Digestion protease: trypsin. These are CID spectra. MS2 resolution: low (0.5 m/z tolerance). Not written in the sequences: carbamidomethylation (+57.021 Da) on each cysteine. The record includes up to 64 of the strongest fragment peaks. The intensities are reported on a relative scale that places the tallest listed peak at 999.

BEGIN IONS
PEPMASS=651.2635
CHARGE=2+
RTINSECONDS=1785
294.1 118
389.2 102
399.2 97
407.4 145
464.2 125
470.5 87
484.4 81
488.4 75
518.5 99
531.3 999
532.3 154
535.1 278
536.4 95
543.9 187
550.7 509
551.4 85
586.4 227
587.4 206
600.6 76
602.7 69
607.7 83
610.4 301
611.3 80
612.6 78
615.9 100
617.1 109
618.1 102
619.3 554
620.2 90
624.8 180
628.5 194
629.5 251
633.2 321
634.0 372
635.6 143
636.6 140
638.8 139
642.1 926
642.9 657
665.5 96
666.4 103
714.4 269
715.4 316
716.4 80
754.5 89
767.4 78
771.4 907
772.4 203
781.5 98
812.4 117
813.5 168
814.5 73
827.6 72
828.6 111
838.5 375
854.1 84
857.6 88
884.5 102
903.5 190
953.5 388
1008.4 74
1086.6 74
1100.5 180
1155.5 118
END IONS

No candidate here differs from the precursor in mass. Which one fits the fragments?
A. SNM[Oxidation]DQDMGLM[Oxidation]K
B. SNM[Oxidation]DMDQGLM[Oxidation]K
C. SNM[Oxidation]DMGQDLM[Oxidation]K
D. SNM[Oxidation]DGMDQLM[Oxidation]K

D

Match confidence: 0.99
Peak labels: y2 = 294.1, y3-H2O = 389.2, y3 = 407.4, b4 = 464.2, y4 = 535.1, y9^2+ = 550.7, parent-H2O^2+ = 642.1, b7 = 767.4, y6 = 781.5, y7 = 838.5, y8 = 953.5, b9 = 1008.4, y9 = 1100.5, b10 = 1155.5